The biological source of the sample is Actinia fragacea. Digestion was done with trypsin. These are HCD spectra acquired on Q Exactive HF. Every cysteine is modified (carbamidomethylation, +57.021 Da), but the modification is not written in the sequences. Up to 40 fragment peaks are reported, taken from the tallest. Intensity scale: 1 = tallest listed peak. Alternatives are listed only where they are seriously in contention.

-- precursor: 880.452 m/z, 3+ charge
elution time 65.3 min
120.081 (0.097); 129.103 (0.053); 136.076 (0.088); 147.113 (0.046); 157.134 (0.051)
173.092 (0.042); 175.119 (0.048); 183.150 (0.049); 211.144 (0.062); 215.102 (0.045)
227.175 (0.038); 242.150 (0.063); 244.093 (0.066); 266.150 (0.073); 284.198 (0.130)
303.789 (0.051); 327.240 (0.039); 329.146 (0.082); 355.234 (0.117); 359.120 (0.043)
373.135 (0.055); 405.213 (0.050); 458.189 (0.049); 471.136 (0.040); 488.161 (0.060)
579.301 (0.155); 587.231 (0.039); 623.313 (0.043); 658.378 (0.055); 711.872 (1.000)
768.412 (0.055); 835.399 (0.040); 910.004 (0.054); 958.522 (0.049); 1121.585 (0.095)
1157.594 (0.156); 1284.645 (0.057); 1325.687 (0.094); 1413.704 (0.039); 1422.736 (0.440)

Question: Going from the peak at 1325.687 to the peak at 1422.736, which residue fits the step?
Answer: They sit 97.049 apart, and that matches proline (P) (residue mass 97.053).

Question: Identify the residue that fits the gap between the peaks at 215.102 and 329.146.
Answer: The spacing of 114.044 matches asparagine (N), whose residue mass is 114.043.

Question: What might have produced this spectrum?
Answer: VDNEEYAGIIIPPAPPKPDFDVSR (99%)

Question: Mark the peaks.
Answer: 711.87 is y13^2; 1422.74 is y13; 1157.59 is y10; 579.30 is y10^2; 284.20 is int(GII); 355.23 is int(AGII); 120.08 is imm. F; 1325.69 is y12; 136.08 is imm. Y; 329.15 is b3; 266.15 is int(PPA); 244.09 is int(NE); 242.15 is int(AGI); 211.14 is int(IP); 488.16 is int(DNEE); 373.14 is int(NEE); 768.41 is y14^2; 910.00 is y17^2; 405.21 is int(YAGI); 458.19 is b4; 183.15 is int(IP-CO); 175.12 is y1; 215.10 is b2; 623.31 is y5; 359.12 is int(DNE); 835.40 is y7; 587.23 is b5; 227.18 is int(II)

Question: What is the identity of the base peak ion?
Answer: Assignment for m/z 711.872: y13^2, i.e. the last 13 residues (PPAPPKPDFDVSR), charge 2+.

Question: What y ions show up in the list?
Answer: y1, y5, y7, y10, y12, y13, y14 and y17.

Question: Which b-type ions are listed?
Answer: b2, b3, b4 and b5.

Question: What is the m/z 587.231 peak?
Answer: The peak at m/z 587.231 belongs to b5, i.e. the first 5 residues (VDNEE), charge 1+.